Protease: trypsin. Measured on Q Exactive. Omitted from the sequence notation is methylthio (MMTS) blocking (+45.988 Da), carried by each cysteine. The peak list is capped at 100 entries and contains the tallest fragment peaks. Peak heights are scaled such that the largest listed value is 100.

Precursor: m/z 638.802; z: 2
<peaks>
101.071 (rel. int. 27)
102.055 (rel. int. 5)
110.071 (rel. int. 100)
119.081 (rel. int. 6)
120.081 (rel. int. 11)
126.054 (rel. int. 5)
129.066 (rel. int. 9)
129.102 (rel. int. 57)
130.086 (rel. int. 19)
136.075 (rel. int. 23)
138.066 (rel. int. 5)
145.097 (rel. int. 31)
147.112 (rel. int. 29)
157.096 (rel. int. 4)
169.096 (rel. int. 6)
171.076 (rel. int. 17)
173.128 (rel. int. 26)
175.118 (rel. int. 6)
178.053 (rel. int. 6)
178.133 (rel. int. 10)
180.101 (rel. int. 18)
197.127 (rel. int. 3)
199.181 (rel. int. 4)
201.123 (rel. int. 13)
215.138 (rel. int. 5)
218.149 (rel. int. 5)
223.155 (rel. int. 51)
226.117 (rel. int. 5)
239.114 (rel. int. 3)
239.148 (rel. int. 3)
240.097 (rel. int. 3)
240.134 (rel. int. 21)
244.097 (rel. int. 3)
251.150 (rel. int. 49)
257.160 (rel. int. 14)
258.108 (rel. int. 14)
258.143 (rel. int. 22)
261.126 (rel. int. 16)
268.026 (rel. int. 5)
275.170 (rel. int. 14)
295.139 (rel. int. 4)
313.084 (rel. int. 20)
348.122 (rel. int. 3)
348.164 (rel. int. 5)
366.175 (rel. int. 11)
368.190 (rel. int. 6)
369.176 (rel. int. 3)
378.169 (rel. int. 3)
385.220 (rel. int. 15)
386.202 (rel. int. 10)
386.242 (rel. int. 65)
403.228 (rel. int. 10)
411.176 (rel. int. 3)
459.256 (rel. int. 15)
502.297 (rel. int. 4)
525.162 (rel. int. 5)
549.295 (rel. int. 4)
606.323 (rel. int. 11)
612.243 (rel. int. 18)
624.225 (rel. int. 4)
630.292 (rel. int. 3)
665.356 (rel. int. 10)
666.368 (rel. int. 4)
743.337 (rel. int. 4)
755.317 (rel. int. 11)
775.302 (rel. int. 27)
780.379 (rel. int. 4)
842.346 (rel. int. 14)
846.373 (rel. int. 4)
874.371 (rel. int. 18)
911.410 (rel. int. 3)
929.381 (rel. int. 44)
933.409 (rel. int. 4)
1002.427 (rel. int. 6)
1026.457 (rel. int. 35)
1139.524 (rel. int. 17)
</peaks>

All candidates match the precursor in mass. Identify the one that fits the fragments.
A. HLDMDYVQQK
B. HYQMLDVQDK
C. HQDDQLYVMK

Final answer: A, HLDMDYVQQK.

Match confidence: 99%
Peak labels: 101.071 = Imm-Q | 110.071 = Imm-H | 129.102 = y1-18 | 130.086 = y1-17 | 136.075 = Imm-Y | 147.112 = y1 | 223.155 = a2 | 251.150 = b2 | 257.160 = y2-18 | 258.143 = y2-17 | 275.170 = y2 | 348.164 = b3-18 | 366.175 = b3 | 385.220 = y3-18 | 386.202 = y3-17 | 403.228 = y3 | 502.297 = y4 | 525.162 = internal DMDY | 612.243 = b5 | 630.292 = parent-17^2 | 665.356 = y5 | 775.302 = b6 | 780.379 = y6 | 846.373 = a7 | 874.371 = b7 | 1002.427 = b8 | 1026.457 = y8 | 1139.524 = y9